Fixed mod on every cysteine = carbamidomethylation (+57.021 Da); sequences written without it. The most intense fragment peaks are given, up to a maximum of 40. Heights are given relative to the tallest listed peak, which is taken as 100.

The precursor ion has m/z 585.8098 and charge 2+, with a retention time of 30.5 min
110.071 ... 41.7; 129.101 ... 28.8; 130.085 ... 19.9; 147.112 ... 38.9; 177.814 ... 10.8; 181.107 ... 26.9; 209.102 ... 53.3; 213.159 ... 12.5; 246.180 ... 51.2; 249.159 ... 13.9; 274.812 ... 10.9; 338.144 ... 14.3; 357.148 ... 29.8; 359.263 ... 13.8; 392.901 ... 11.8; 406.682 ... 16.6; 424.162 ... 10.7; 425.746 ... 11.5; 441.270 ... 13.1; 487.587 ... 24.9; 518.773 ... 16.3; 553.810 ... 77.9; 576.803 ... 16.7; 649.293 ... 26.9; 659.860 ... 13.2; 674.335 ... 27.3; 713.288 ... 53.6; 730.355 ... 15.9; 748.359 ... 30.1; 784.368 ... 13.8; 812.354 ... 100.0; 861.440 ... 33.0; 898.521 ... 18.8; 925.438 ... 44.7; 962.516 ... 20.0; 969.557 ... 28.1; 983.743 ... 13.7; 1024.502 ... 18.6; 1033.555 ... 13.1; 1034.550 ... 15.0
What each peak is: {"147.112": "y1 +K", "246.180": "y2 +V", "359.263": "y3 +I", "962.516": "y8", "1033.555": "y9 +A", "209.102": "b2 +HA", "338.144": "b3 +E", "713.288": "b6 +M(+15.99)LD", "357.148": "b6^2", "812.354": "b7 +V", "406.682": "b7^2", "925.438": "b8 +I", "1024.502": "b9 +V", "129.101": "y1-18", "130.085": "y1-17", "898.521": "y8-64", "969.557": "y9-64", "649.293": "b6-64", "748.359": "b7-64", "861.440": "b8-64", "181.107": "a2", "553.810": "parent-64^2", "576.803": "parent-18^2", "213.159": "int(VI)", "441.270": "int(LDVI)", "110.071": "imm. H", "1034.550": "y9 13C"}
Candidate: HAEM(+15.99)LDVIVK
Confidence in the match: almost certain, 99%
Mods: oxidation on M4; Elemental formula: C51H87N13O16S; Calculated mass: 1169.6114 Da; Precursor mass error: -5.5 ppm; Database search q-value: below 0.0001

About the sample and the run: Peptides were produced with trypsin as the protease. Which instrument and fragmentation? Orbitrap Fusion Lumos and HCD.